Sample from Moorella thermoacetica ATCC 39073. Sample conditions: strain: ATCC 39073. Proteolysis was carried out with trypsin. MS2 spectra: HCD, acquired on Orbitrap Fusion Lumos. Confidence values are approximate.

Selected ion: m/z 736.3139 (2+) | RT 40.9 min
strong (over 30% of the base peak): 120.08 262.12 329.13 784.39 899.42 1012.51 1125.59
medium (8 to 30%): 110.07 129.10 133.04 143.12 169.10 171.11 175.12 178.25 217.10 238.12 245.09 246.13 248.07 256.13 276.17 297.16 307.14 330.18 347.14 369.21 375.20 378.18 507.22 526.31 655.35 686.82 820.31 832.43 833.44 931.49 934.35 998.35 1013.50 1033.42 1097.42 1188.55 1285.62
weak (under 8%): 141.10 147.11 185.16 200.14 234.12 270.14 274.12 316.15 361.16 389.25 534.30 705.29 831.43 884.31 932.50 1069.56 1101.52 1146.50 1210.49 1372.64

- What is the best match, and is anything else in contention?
  - FNIVNDM[Oxidation]DEAC[Carbamidomethyl]K: 99%

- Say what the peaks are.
  y1 +K = 147.11 | y2 +C[Carbamidomethyl] = 307.14 | y3 +A = 378.18 | y4 +E = 507.22 | y7 +DM[Oxidation]D = 884.31 | y8 +N = 998.35 | y9 +V = 1097.42 | y10 +I = 1210.49 | b2 +FN = 262.12 | b3 +I = 375.20 | y1-H2O = 129.10 | y3-NH3 = 361.16 | y6-CH4SO = 705.29 | y7-CH4SO = 820.31 | y8-CH4SO = 934.35 | y9-CH4SO = 1033.42 | y10-CH4SO = 1146.50 | b2-NH3 = 245.09 | a2 = 234.12 | immonium F = 120.08 | immonium C(cam) = 133.04
Likely interfering peptide: VSC[Carbamidomethyl]IIDEEHLTR (2+, m/z 736.36): y1 = 175.12 | y2 = 276.17 | b3 = 347.14 | y3 = 389.25 | y4 = 526.31 | y6 = 784.39 | y7 = 899.42 | y8 = 1012.51 | y9 = 1125.59 | y10 = 1285.62 | y11 = 1372.64